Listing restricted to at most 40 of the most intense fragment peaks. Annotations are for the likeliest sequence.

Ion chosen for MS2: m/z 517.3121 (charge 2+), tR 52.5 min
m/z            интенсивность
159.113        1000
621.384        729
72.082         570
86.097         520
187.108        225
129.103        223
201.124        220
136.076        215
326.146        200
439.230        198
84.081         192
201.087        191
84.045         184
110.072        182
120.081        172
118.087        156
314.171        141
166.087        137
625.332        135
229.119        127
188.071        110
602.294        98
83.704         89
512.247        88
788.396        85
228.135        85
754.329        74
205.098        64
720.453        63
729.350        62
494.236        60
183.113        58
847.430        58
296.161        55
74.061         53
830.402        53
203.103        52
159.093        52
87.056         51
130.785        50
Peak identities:
* 621.384 = y(5)+
* 720.453 = y(6)+
* 201.087 = b(2)+
* 314.171 = b(3)+
* 296.161 = b(3)-H2O+
* 72.082 = immonium V
* 84.045 = immonium E-H2O
* 86.097 = immonium L/I
* 110.072 = immonium H
Likeliest peptide: EALVPVIHR
How sure: 90%
Mods: none | Chemical formula: C47H80N14O12 | Monoisotopic mass: 1032.6080 Da | Intensity explained: 37% | Backbone bonds with an ion: 3 of 8 | Protein: Mitogen-activated protein kinase kinase kinase 11 (MAP3K11, Q16584) | Organism: Homo sapiens | Measured neutral mass: 1032.610 Da

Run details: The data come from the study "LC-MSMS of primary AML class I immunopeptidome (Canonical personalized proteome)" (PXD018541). The origin of the sample is Homo sapiens. There was no protease digestion in this experiment. The instrument used was Q Exactive HF.